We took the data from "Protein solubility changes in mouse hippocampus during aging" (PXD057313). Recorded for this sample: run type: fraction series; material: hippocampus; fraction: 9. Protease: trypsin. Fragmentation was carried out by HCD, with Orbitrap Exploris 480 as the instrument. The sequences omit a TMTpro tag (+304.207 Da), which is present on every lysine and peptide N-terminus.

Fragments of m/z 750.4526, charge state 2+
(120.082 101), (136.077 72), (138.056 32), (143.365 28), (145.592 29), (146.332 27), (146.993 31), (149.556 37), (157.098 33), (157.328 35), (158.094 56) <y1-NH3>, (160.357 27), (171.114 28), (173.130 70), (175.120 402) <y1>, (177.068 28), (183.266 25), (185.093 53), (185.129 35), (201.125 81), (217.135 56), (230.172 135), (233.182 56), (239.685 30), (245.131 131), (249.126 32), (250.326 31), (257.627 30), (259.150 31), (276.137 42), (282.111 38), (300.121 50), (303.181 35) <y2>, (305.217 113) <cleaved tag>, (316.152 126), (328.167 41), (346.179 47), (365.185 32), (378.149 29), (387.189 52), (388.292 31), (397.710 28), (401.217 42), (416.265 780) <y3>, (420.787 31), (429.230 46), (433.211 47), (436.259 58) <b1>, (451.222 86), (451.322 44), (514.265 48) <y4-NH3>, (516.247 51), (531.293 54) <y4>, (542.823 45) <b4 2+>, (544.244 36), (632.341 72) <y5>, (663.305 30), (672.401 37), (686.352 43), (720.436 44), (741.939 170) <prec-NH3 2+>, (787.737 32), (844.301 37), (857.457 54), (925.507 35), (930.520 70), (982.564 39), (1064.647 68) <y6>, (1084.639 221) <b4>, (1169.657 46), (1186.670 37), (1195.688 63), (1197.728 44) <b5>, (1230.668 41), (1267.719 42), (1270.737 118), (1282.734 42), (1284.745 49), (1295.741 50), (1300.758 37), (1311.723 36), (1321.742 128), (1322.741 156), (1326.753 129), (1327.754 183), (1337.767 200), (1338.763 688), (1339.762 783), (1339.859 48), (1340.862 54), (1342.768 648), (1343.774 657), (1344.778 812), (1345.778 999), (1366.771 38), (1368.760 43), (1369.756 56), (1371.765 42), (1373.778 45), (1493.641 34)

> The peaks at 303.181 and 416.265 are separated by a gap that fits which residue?
Here the gap is 113.084, a match for leucine or isoleucine (L/I) with its residue mass of 113.084.

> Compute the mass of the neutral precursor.
1498.891 Da, obtained as 2 × (m/z − 1.00728).

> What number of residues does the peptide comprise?
The peptide has 7 residues.

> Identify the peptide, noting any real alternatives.
1. MKTDIQR (confidence 0.98)

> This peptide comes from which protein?
ATP-dependent 6-phosphofructokinase, liver type (Pfkl, P12382), residues 615 to 621.

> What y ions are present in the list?
y1, y2, y3, y4, y5 and y6.

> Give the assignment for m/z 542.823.
Identity of m/z 542.823: b4 2+ - the first 4 residues (MKTD), charge 2+.

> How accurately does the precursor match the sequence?
The error is +8.0 ppm relative to the theoretical m/z of 750.4466.